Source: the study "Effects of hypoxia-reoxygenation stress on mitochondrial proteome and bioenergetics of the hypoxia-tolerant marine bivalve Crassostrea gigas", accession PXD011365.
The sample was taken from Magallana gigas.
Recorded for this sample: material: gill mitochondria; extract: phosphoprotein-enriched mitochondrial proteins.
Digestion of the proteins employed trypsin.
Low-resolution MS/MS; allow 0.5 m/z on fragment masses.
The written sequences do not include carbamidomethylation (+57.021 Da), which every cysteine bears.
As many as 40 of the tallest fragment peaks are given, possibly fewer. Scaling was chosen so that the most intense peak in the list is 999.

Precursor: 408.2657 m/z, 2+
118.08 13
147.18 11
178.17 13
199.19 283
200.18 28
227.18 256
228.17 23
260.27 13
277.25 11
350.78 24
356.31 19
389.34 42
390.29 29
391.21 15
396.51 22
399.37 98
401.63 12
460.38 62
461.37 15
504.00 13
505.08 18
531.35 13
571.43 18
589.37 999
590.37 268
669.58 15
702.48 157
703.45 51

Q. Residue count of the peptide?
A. It contains 7 residues.

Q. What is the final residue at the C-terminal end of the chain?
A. Lysine, symbol K.

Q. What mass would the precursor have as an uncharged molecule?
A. Multiplying (m/z − 1.00728) by 2 gives a neutral mass of 814.517 Da.

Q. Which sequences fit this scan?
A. ILETVLK [0.99]

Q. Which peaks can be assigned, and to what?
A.
147.18: y1
199.19: a2
227.18: b2
260.27: y2
399.37: precursor-18(2+)
460.38: y4
461.37: y4 iso1
589.37: y5
590.37: y5 iso1
702.48: y6
703.45: y6 iso1

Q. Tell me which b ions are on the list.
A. b2.